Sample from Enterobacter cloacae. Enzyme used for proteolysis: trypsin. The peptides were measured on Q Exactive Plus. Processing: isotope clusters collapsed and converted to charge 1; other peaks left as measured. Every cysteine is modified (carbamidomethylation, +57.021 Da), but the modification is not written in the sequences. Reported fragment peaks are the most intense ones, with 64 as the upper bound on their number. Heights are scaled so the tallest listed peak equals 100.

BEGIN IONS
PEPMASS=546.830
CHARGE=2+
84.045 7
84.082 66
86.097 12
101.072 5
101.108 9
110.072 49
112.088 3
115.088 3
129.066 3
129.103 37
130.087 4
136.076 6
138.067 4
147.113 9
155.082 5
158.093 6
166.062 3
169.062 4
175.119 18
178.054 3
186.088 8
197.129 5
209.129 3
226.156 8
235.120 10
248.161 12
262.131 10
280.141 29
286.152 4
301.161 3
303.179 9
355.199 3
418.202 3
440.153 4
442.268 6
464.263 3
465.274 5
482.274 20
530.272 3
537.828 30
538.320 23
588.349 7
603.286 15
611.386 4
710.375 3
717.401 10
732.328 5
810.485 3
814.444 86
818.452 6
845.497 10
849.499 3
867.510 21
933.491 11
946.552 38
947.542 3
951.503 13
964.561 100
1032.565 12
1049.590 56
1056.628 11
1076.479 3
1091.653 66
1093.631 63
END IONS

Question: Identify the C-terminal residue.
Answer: K = lysine.

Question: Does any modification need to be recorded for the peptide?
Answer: Modifications to report: none.

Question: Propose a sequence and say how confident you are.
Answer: KPGSIKPHTK, 99%

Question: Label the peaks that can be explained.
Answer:
964.561  y9
84.082  imm(K-NH3)
110.072  imm(H)
946.552  b9
129.103  y1-H2O
537.828  parent-H2O++
538.320  parent-NH3++
867.510  y8
482.274  y4
86.097  imm(L/I)
248.161  y2
845.497  b8
147.113  y1
101.108  a1
226.156  b2
611.386  b6
130.087  y1-NH3
464.263  y4-H2O
947.542  y9-NH3
849.499  y8-H2O
355.199  internal-PGSI
810.485  y7
209.129  b2-NH3

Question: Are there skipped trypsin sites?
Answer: No, none.

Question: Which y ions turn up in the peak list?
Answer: y1, y2, y4, y7, y8 and y9.